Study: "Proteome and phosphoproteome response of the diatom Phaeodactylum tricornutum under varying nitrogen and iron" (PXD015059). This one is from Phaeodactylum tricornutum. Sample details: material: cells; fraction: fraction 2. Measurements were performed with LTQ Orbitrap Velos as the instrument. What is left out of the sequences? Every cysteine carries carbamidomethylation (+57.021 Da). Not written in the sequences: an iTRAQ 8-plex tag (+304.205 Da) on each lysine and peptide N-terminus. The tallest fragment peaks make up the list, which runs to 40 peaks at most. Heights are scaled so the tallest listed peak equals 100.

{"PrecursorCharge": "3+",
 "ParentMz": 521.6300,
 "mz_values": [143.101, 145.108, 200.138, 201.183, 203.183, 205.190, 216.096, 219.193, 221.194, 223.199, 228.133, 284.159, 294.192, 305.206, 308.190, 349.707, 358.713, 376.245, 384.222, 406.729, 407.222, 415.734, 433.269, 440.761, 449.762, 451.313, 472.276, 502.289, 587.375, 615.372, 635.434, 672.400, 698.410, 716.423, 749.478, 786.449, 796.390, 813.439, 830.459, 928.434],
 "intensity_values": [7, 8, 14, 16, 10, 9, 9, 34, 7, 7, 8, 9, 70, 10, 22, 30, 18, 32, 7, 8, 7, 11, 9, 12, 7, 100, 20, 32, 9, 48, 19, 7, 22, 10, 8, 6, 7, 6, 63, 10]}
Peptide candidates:
1) AGS[Phospho]LTNLAK (near certain, 99%)
Chemical formula: C51[13C]14H116N17[15N]2O22P
Mass error: -0.6 ppm
Bonds covered: 5 of 8
Explained peaks:
- 200.138: internal-NL-CO
- 216.096: internal-TN
- 228.133: internal-NL
- 305.206: tag ion
- 376.245: b1
- 433.269: b2
- 451.313: y1
- 502.289: b3-H3PO4
- 615.372: b4-H3PO4
- 635.434: y3
- 716.423: b5-H3PO4
- 749.478: y4
- 796.390: b5-H2O
- 830.459: b6-H3PO4
- 928.434: b6